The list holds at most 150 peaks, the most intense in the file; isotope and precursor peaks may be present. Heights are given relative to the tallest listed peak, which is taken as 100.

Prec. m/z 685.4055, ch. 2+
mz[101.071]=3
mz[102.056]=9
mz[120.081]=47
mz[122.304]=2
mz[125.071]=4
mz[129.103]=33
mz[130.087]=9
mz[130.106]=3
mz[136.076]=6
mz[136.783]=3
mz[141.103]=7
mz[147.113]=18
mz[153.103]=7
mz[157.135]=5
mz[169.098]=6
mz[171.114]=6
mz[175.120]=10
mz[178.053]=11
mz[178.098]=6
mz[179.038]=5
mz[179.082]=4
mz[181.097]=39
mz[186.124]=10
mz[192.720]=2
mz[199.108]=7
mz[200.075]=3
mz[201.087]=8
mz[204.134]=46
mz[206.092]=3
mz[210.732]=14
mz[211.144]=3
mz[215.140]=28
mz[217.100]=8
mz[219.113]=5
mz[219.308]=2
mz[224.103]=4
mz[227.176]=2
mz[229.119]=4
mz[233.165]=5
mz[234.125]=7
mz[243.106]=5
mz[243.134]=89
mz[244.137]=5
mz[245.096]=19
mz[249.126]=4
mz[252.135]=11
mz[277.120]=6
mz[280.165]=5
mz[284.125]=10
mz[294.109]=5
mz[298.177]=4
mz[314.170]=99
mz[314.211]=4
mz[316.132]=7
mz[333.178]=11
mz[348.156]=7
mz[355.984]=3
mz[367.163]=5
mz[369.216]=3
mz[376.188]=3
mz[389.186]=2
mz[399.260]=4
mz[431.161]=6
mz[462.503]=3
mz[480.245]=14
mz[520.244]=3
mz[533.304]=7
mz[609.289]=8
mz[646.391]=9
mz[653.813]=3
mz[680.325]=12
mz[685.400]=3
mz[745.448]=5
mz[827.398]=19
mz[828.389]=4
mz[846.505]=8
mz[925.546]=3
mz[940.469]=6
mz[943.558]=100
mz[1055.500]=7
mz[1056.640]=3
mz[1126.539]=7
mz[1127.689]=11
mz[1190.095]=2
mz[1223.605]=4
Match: IEALPTVLSAVTR
Reliability: 99%
Competing matches: none in contention
Mods: none; Mass error: -0.9 ppm; Explained intensity: 41%; Backbone bonds with an ion: 8 of 12; Organism: Cupriavidus necator
Marked peaks:
  175.12 y1
  533.30 y5
  646.39 y6
  745.45 y7
  846.51 y8
  943.56 y9
  1056.64 y10
  1127.69 y11
  243.13 b2
  314.17 b3
  925.55 y9-H2O
  215.14 a2
  280.17 int PTV-H2O
  298.18 int PTV
  102.06 imm. E
  244.14 b2 isotope

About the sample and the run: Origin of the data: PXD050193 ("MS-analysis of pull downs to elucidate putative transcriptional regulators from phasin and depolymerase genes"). The sample analysed here came from Cupriavidus necator H16. The sample: strain: Re2058/pCB113 (derived from H16); material: promoter pull-down eluate from crude protein extract; medium: mineral salts medium with canola oil and urea; treatment: promoter DNA pull-down. Digest: trypsin. Data acquired on Q Exactive HF. Where isotope peaks gave a fragment's charge, it was converted to its singly charged m/z.